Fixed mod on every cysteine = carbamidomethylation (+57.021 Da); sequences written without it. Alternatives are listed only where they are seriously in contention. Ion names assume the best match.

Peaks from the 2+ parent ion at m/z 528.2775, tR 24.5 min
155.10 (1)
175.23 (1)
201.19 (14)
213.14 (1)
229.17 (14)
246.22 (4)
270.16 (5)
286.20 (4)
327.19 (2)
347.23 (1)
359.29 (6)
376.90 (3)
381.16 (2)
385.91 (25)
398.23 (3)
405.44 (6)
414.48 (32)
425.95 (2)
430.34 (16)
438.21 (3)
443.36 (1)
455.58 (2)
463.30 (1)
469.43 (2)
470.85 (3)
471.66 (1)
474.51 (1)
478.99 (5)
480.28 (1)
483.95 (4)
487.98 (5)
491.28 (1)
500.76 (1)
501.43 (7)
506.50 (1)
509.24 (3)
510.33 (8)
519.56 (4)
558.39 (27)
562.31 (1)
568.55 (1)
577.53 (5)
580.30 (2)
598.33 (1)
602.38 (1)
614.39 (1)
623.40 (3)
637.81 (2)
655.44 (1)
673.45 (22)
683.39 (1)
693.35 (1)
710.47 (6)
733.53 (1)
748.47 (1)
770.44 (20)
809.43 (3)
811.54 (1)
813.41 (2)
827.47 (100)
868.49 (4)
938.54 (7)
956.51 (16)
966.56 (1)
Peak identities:
201.19: a2
229.17: b2
246.22: y2
286.20: b3
359.29: y3
385.91: y8^2
414.48: y9^2
430.34: y4
478.99: y10^2
501.43: y5
558.39: y6
673.45: y7
770.44: y8
809.43: y9-H2O
827.47: y9
938.54: y10-H2O
956.51: y10
Peptide matches:
  VEGPDGAAIAR - very strong, 99%
Modifications: none
Formula: C44H74N14O16
Calculated monoisotopic mass: 1054.5407 Da
Error: -0.3 ppm
Share of listed intensity explained: 74%
Observed mass: 1054.540 Da

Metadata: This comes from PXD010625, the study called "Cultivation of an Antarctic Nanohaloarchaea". Conditions of this sample: run type: fraction series; organism: Candidatus Nanohaloarchaeum antarcticus with Halorubrum lacusprofundi (enrichment co-culture); material: cells (whole cell protein extract); extract: SDS-PAGE gel slice, in-gel trypsin digest; fraction: gel slice 95-175 kDa. Enzyme: trypsin. Mass spectrometer used: Orbitrap Fusion Lumos. Fragments were measured at unit resolution, so match them within 0.5 m/z.